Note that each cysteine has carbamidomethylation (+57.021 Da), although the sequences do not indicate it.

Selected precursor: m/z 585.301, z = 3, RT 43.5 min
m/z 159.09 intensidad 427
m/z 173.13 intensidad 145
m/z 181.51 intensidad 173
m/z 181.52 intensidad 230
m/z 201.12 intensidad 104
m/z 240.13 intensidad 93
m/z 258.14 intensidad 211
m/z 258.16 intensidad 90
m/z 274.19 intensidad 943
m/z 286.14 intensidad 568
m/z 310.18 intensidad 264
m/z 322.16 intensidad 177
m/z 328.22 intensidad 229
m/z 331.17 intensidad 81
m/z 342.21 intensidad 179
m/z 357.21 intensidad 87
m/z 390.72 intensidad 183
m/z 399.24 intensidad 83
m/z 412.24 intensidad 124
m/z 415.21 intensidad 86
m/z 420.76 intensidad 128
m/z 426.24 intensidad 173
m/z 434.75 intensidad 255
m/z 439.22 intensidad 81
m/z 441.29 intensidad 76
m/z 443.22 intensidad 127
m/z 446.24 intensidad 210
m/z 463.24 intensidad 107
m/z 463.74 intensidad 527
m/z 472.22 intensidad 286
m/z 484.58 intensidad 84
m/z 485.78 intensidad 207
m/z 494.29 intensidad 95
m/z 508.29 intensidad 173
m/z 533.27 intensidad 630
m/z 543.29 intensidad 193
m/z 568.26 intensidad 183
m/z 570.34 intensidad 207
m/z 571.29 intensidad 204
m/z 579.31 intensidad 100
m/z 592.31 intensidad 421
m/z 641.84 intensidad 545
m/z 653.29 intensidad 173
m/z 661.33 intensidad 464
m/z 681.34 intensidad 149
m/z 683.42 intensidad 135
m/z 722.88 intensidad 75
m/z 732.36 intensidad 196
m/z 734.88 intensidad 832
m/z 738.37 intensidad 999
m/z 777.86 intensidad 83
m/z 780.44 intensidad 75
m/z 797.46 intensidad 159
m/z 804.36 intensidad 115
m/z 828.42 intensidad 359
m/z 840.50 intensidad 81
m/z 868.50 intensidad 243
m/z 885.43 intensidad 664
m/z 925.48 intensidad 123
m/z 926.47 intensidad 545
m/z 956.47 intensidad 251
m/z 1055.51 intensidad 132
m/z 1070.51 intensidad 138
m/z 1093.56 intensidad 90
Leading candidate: DGLWVKEPPAQSGDVR (99%)
Modifications: none | Chemical formula: C77H120N22O25 | Explained intensity: 55% | Bonds covered: 11 of 15 | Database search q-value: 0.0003 | From protein: Uncharacterized protein (CHLRE_06g260400v5, A8HXJ7) | Location: 42-57 | Observed mass: 1752.881 Da
Peak assignments:
159.09	immonium W
258.14	a3
274.19	y2
286.14	b3
322.16	y6-H2O(2+)
331.17	y6(2+)
357.21	VKE internal
399.24	LWV internal
415.21	y8(2+)
446.24	y4
463.24	b8(2+)
463.74	y9(2+)
472.22	b4
533.27	y5
543.29	a5
571.29	b5
592.31	y11(2+)
641.84	y12(2+)
661.33	y6
732.36	y7
734.88	y13(2+)
828.42	b7
925.48	b8
926.47	y9
1055.51	y10
1093.56	b10
Apparently also in the isolation window: RKGVELNAFGLEEYK, charge 3, m/z 584.98; its peaks: y2 310.18, y3 439.22, b4 441.29, y4 568.26, b5 570.34, y5 681.34, b6 683.42, y6 738.37, b7 797.46, b8 868.50, y7 885.43, y8 956.47, y9 1070.51

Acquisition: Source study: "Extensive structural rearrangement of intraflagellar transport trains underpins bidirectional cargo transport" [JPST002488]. The sample was prepared from Chlamydomonas reinhardtii. Sample details: strain: CC-4422 (dhc1b-3, mt+); genotype: dhc1b-3 temperature-sensitive dynein-2 heavy chain mutant; material: cilia; treatment: 34 °C for 10 hours, in situ DSSO cross-linking; medium: Tris-acetate-phosphate (TAP); extract: DSSO cross-linked peptides, size exclusion chromatography fraction; fraction: SEC B12. Peptides were generated by digestion with trypsin. Recorded on Orbitrap Eclipse.